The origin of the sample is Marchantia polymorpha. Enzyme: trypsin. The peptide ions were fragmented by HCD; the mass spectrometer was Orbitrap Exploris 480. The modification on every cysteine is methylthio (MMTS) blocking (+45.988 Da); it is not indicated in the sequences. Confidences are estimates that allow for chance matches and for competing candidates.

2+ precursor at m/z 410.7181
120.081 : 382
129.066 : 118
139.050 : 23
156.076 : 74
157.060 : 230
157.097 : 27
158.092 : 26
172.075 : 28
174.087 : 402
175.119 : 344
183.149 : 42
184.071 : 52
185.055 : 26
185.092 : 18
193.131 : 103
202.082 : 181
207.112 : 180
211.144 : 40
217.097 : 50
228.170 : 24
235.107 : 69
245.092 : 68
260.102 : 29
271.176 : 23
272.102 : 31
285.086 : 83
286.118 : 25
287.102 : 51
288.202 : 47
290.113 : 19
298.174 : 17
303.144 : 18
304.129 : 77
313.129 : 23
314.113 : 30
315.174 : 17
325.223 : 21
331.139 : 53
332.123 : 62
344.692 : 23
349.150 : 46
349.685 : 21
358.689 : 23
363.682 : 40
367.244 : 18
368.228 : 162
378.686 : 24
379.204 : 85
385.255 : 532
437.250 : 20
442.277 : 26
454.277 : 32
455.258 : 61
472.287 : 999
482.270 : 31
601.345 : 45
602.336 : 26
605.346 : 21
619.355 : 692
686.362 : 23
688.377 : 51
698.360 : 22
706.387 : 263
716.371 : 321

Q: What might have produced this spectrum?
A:
* NSFSPLR, 0.99

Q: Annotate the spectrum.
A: y1 175.12 | y2 288.20 | y3 385.26 | y4 472.29 | y5 619.36 | y6 706.39 | b2 202.08 | b3 349.15 | y1-NH3 158.09 | y2-NH3 271.18 | y3-H2O 367.24 | y3-NH3 368.23 | y4-H2O 454.28 | y4-NH3 455.26 | y5-H2O 601.35 | y6-H2O 688.38 | y6-H2O++ 344.69 | b2-H2O 184.07 | b2-NH3 185.06 | b3-H2O 331.14 | b3-NH3 332.12 | a2 174.09 | SP-CO internal 157.10 | PL-CO internal 183.15 | SP internal 185.09 | SF-CO internal 207.11 | PL internal 211.14 | SF-H2O internal 217.10 | SF internal 235.11 | SPL internal 298.17 | Imm-F 120.08

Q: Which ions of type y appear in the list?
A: y1, y2, y3, y4, y5 and y6.